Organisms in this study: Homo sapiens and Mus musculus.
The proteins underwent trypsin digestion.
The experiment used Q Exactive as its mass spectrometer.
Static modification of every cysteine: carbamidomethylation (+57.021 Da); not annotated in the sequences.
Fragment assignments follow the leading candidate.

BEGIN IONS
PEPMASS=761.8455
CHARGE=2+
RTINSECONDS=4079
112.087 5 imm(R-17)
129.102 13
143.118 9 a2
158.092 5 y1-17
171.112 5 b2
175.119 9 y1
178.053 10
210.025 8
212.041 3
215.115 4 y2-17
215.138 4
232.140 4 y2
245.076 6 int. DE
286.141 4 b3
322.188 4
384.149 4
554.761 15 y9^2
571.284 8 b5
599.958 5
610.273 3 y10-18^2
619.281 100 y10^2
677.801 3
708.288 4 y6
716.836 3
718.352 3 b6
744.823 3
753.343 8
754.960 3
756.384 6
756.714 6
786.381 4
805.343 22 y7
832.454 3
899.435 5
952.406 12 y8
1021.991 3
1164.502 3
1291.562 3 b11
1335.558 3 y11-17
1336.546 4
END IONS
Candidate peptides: {"AVDERFPGCMQGR": "99%"}
Explained intensity: 68%
Bond coverage: 8 of 12
Observed mass: 1521.676 Da
Order taken from the database: A1-V2, G8-Q11